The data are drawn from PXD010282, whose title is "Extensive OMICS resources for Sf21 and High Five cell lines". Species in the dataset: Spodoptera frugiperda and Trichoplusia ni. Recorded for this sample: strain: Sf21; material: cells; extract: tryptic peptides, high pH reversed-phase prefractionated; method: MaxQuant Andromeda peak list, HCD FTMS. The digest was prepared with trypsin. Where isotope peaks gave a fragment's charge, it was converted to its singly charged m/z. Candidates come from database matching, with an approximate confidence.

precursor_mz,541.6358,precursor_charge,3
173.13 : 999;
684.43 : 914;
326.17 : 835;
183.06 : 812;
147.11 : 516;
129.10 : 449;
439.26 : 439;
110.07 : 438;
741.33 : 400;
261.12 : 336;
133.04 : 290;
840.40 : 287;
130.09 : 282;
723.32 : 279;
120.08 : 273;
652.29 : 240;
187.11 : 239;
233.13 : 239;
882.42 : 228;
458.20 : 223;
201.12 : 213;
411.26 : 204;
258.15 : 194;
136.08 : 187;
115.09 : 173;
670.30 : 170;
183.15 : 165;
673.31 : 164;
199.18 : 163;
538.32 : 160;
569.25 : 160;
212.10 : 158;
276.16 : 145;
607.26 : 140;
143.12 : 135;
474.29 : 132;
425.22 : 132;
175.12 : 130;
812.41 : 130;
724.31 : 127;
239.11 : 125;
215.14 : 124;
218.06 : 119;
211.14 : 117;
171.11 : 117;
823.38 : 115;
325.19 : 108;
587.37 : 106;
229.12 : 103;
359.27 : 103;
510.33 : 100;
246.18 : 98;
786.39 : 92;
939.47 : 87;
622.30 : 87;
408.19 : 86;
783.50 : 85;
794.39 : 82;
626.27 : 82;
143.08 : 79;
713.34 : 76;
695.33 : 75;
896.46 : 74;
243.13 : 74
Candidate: C[Carbamidomethyl]GITHTAVVPLDLVK (0.99)
Modifications: carbamidomethylation on C1; Neutral mass: 1621.886 Da; Cleavage: one end was not made by the enzyme; Order not fixed by the main ion series: C1-G2, I3-H5
Fragment ions:
173.13 : 999 "none";
684.43 : 914 "y6+";
326.17 : 835 "int. PLD";
183.06 : 812 "none";
147.11 : 516 "y1+";
129.10 : 449 "y1-H2O+";
439.26 : 439 "int. PLDL";
110.07 : 438 "immonium H";
741.33 : 400 "b7+";
261.12 : 336 "none";
133.04 : 290 "a1+";
840.40 : 287 "b8+";
130.09 : 282 "y1-NH3+";
723.32 : 279 "b7-H2O+";
120.08 : 273 "none";
652.29 : 240 "b6-H2O+";
187.11 : 239 "none";
233.13 : 239 "none";
882.42 : 228 "none";
458.20 : 223 "none";
201.12 : 213 "none";
411.26 : 204 "none";
258.15 : 194 "none";
136.08 : 187 "none";
115.09 : 173 "none";
670.30 : 170 "b6+";
183.15 : 165 "none";
673.31 : 164 "none";
199.18 : 163 "none";
538.32 : 160 "int. PLDLV";
569.25 : 160 "b5+";
212.10 : 158 "none";
276.16 : 145 "none";
607.26 : 140 "none";
143.12 : 135 "none";
474.29 : 132 "y4+";
425.22 : 132 "none";
175.12 : 130 "none";
812.41 : 130 "a8+";
724.31 : 127 "none";
239.11 : 125 "none";
215.14 : 124 "none";
218.06 : 119 "b2+";
211.14 : 117 "none";
171.11 : 117 "none";
823.38 : 115 "none";
325.19 : 108 "none";
587.37 : 106 "y5+";
229.12 : 103 "none";
359.27 : 103 "y3+";
510.33 : 100 "none";
246.18 : 98 "y2+";
786.39 : 92 "none";
939.47 : 87 "b9+";
622.30 : 87 "none";
408.19 : 86 "none";
783.50 : 85 "y7+";
794.39 : 82 "none";
626.27 : 82 "none";
143.08 : 79 "none";
713.34 : 76 "a7+";
695.33 : 75 "none";
896.46 : 74 "none";
243.13 : 74 "none"